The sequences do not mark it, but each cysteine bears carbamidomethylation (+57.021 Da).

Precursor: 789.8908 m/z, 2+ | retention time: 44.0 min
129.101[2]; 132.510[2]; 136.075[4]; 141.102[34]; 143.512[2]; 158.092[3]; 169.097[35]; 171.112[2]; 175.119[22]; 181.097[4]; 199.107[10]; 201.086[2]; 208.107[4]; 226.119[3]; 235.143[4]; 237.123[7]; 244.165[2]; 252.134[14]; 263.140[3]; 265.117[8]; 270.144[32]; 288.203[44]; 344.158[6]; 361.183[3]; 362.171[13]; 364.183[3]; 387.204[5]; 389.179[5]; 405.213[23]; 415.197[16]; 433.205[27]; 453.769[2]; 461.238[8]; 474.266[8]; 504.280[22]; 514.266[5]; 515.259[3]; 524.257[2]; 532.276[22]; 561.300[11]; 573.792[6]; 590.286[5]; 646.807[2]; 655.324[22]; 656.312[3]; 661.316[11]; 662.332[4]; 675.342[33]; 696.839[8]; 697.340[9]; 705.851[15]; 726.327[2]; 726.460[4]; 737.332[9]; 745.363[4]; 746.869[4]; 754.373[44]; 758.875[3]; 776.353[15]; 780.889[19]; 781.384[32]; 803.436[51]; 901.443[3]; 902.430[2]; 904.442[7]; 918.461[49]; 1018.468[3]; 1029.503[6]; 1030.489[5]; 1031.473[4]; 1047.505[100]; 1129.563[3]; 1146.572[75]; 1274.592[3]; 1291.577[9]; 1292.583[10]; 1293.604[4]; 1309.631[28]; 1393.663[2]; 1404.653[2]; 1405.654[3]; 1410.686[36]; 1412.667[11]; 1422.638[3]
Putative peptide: APTYVEDKNSGELR
Confidence: confident, 99%
Modifications: none | Formula: C67H107N19O25 | Theoretical neutral mass: 1577.7686 Da | Precursor mass error: -1.0 ppm | Share of listed intensity explained: 91% | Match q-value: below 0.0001 | From protein: Large ribosomal subunit protein bL32 (rpmF, Q1MAD1) | Location: 24-37 | Species: Rhizobium johnstonii | Order not fixed by the main ion series: G11-E12
Fragment annotation: 136.075 (Imm-Y), 141.102 (a2), 158.092 (y1-NH3), 169.097 (b2), 171.112 (internal PT-CO), 175.119 (y1), 181.097 (internal PT-H2O), 199.107 (internal PT), 235.143 (internal YV-CO), 237.123 (internal TY-CO), 252.134 (b3-H2O), 263.140 (internal YV), 265.117 (internal TY), 270.144 (b3), 288.203 (y2), 344.158 (internal PTY-H2O), 362.171 (internal PTY), 364.183 (internal TYV), 405.213 (a4), 415.197 (b4-H2O), 433.205 (b4), 461.238 (internal PTYV), 474.266 (y4), 504.280 (a5), 514.266 (b5-H2O), 524.257 (y9++), 532.276 (b5), 561.300 (y5), 573.792 (y10++), 646.807 (y11-NH3++), 655.324 (y11++), 661.316 (b6), 675.342 (y6), 696.839 (y12-H2O++), 697.340 (y12-NH3++), 705.851 (y12++), 745.363 (y13-H2O++), 754.373 (y13++), 776.353 (b7), 780.889 (p-H2O++), 781.384 (p-NH3++), 803.436 (y7), 901.443 (y8-NH3), 904.442 (b8), 918.461 (y8), 1029.503 (y9-H2O), 1030.489 (y9-NH3), 1047.505 (y9), 1146.572 (y10), 1291.577 (b12), 1292.583 (b12 iso1), 1309.631 (y11), 1393.663 (y12-NH3), 1404.653 (b13), 1405.654 (b13 iso1), 1410.686 (y12)

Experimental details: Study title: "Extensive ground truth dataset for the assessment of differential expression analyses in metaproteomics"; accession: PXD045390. The sample was digested using trypsin. Which instrument and fragmentation? Orbitrap Exploris 480 and HCD.